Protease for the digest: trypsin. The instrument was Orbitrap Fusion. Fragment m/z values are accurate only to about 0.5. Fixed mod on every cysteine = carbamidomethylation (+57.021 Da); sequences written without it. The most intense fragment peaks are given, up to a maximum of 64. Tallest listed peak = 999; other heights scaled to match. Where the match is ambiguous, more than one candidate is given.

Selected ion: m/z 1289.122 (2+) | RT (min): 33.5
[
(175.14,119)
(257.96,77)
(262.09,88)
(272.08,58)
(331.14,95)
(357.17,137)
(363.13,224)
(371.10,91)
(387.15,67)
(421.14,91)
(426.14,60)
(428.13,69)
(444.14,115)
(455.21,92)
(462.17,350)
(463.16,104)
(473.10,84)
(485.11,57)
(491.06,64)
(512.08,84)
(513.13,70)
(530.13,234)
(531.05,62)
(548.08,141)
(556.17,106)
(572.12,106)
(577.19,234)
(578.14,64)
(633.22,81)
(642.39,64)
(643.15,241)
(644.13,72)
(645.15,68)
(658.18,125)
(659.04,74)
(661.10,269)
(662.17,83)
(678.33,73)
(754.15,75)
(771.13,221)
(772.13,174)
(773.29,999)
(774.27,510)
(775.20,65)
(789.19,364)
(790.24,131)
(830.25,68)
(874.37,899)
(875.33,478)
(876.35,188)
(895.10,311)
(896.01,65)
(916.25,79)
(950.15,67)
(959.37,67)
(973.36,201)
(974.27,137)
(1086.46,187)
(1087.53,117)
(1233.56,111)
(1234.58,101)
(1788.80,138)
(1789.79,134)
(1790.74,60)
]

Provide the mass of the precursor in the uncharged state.
2576.229 Da, from (m/z − 1.00728) × 2.

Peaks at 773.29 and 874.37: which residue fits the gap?
The match is threonine (T): gap 101.08, residue mass 101.05.

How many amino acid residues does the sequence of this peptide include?
24 amino acid residues.

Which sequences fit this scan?
GCGSADLQPCLGQFLVTPVDVTSR - 99%

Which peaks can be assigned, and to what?
y1+ 175.14 | b3-NH3+ 257.96 | y2+ 262.09 | y3+ 363.13 | y4-H2O+ 444.14 | y4+ 462.17 | y4+ M+1 463.16 | b6-H2O+ 530.13 | b6+ 548.08 | y5+ 577.19 | y5+ M+1 578.14 | a7+ 633.22 | b7-H2O+ 643.15 | y6-H2O+ 658.18 | b7+ 661.10 | b7+ M+1 662.17 | b8-H2O+ 771.13 | y7+ 773.29 | y7+ M+1 774.27 | b8+ 789.19 | b8+ M+1 790.24 | y8+ 874.37 | y8+ M+1 875.33 | y16++ 895.10 | y17++ 959.37 | y9+ 973.36 | y9+ M+1 974.27 | y10+ 1086.46 | y10+ M+1 1087.53 | y11+ 1233.56 | y11+ M+1 1234.58 | y16+ 1788.80 | y16+ M+1 1789.79

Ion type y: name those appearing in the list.
y1, y2, y3, y4, y5, y7, y8, y9, y10, y11, y16 and y17.

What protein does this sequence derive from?
Protein asunder (Asun, Q9VEX5, Drosophila melanogaster), residues 333 to 356.

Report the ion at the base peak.
m/z 773.29 corresponds to y7+, i.e. the last 7 residues (PVDVTSR), charge 1+.

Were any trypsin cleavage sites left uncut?
There are none.